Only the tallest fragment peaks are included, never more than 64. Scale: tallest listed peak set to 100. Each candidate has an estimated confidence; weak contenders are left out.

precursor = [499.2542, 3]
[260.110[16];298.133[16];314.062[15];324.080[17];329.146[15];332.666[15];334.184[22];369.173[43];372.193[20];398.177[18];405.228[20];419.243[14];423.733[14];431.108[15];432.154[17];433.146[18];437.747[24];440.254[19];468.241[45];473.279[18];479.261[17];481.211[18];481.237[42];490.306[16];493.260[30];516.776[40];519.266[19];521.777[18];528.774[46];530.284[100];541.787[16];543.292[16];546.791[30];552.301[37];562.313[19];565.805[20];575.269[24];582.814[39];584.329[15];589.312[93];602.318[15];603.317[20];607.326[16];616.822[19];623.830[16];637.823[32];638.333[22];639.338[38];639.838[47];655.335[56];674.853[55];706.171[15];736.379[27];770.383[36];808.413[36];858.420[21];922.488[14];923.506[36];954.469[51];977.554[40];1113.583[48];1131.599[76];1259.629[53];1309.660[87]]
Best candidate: GQDLKPSPVHAFAE
How sure: 99%
Calculated mass: 1494.7467 Da | Backbone bonds with an ion: 8 of 13 | Source protein: Methionyl-tRNA formyltransferase (fmt, B8GYF1) | Residues: 40-53 | Organism: Caulobacter vibrioides | Peptide ends: one end was not made by the enzyme
Annotated peaks:
493.26: precursor-H2O³⁺
521.78: b_10-NH3²⁺
530.28: b_10²⁺
541.79: y_10²⁺
565.81: b_11²⁺
589.31: y_11-H2O²⁺
639.34: b_6
674.85: b_13²⁺
770.38: y_7
922.49: b_9
954.47: y_9
1113.58: b_11-NH3

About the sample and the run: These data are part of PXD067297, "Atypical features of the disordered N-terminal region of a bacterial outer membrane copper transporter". The origin of the sample is Caulobacter vibrioides NA1000. Sample details: strain: NA1000; medium: PYE. Proteins were cut into peptides with trypsin. MS/MS acquired on timsTOF Pro.